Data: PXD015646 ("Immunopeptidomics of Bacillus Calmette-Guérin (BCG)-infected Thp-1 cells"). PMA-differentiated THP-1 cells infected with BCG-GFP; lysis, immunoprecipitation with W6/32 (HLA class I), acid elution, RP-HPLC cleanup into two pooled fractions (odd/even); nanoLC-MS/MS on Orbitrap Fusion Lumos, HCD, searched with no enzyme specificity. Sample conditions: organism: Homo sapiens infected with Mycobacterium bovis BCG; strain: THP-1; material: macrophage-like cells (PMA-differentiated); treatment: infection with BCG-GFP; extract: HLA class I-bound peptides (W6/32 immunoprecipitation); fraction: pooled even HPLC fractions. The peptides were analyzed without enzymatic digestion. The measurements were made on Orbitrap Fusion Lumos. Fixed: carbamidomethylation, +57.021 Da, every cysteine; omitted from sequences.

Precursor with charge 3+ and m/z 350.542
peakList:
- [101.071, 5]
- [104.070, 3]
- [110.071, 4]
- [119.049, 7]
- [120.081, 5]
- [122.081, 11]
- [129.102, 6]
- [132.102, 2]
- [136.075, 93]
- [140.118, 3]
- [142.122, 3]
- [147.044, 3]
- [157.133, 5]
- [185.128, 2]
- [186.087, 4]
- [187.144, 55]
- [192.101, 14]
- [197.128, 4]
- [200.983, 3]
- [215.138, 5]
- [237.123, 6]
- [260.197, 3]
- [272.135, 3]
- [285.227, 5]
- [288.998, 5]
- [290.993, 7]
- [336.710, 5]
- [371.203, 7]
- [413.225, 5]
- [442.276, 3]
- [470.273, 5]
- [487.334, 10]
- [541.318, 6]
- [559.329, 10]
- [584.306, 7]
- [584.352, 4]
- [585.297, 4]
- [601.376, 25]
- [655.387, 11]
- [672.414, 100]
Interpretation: YTIANARKL [secure, 99%]
Modifications: none; Chemical formula: C47H80N14O13; Monoisotopic mass: 1048.6029 Da; Explained intensity: 73%; Cleavages seen: 5 of 8; Source protein: Protein XRP2 (RP2, O75695); Observed mass: 1048.604 Da; Order taken from the database: Y1-I3, A6-R7
Ion assignments:
y1: 132.102
imm Y: 136.075
int. IA-CO: 157.133
int. IA: 185.128
int. AN: 186.087
int. TI-CO: 187.144
int. TI-H2O: 197.128
int. TI: 215.138
a2: 237.123
y2: 260.197
y6++: 336.710
int. ANAR: 413.225
y4: 487.334
y5-NH3: 584.352
y5: 601.376
y6-NH3: 655.387
y6: 672.414